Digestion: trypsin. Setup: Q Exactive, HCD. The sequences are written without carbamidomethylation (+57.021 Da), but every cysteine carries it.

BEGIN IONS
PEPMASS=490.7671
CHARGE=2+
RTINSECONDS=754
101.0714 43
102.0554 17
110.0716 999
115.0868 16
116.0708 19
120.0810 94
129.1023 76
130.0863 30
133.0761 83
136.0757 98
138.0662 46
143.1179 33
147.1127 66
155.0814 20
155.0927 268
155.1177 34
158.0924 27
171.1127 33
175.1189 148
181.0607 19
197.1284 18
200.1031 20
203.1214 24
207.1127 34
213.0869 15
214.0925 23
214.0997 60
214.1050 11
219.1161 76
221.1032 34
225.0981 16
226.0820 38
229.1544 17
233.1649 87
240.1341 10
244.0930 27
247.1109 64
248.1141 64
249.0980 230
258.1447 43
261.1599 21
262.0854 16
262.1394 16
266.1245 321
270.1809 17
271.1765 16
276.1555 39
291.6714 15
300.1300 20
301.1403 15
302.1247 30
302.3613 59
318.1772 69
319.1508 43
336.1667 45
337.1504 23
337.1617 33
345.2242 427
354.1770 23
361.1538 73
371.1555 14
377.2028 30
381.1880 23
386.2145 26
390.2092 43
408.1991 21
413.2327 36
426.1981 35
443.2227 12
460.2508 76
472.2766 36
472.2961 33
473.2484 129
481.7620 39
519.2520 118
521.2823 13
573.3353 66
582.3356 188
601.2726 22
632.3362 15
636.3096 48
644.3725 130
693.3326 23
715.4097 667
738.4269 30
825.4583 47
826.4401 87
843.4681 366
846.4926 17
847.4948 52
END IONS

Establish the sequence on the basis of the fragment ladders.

Precursor m/z 490.7671 at 2+ works out to 979.520 Da neutral mass.

y series, C-terminal residue first, counted from water plus a proton (19.018):
y1 175.1189: +156.1011 = R
y3 345.2242: +170.1053 = a gap consistent with A + V, or G + L/I
y4 460.2508: +115.0266 = D
y5 573.3353: +113.0845 = L/I
y6 644.3725: +71.0372 = A
y7 715.4097: +71.0372 = A
y8 843.4681: +128.0584 = Q
Delta (MH+ - last y): 137.06 = H

b ladder (N-terminus first), start = proton (1.007):
b2 266.1245: +265.1172 = a gap consistent with H + Q
b3 337.1617: +71.0372 = A
b4 408.1991: +71.0374 = A
b5 521.2823: +113.0832 = L/I
b6 636.3096: +115.0273 = D
b7 693.3326: +57.0230 = G
What remains between the final b ion and the whole peptide (MH+, less water)? 269.18 = a gap consistent with L/I + R

Joining the ladders at b 693.3326 and y 175.1189: 113.08 = L/I

With a calculated mass of 979.520 Da, HQAAIDGLR is the matched peptide. Note that the steps do not separate L from I.

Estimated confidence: very strong
Annotation: 110.07 = Imm-H | 715.41 = y7 | 345.22 = y3 | 843.47 = y8 | 266.12 = b2 | 249.10 = b2-NH3 | 175.12 = y1 | 644.37 = y6 | 826.44 = y8-NH3 | 460.25 = y4 | 573.34 = y5 | 248.11 = b2-H2O | 636.31 = b6 | 825.46 = y8-H2O | 319.15 = b3-H2O | 101.07 = Imm-Q | 481.76 = precursor-H2O^2 | 413.23 = y8-H2O^2 | 171.11 = internal GL | 143.12 = internal GL-CO | 337.16 = b3 | 158.09 = y1-NH3 | 693.33 = b7 | 408.20 = b4 | 200.10 = internal QA | 271.18 = y2-NH3 | 521.28 = b5 | 443.22 = y4-NH3